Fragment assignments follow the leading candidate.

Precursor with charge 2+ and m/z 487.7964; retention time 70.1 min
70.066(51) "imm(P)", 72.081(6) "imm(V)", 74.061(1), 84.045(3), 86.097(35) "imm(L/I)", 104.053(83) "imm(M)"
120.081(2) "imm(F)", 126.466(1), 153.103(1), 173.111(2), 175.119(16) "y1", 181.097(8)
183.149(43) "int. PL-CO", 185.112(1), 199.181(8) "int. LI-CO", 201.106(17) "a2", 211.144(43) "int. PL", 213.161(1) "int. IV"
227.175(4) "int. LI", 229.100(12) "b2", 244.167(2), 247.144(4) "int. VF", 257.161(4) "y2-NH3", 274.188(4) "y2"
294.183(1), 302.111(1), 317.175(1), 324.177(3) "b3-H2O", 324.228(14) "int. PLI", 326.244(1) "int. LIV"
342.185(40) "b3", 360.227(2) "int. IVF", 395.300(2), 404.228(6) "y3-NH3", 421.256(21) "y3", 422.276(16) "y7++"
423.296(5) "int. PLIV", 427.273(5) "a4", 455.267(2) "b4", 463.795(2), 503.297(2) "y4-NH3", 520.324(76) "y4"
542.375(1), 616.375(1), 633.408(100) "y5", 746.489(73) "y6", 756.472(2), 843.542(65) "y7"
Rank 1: MPLIVFVR
Probability correct: 99%
PTMs: none
Formula: C47H79N11O9S
Explained intensity: 96%
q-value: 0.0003
Protein: 40S ribosomal protein S4 (SMACR_05267, A0A8S9A292)
Residues: 42-49
Neutral mass: 973.578 Da
Peptide ends: one end was not made by the enzyme

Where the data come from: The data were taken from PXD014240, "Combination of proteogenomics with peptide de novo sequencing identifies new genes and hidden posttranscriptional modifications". Sample: Sordaria macrospora. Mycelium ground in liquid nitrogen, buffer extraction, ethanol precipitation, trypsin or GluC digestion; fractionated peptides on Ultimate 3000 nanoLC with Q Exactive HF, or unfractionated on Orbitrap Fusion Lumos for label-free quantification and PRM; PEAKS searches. Cleavage enzyme: trypsin.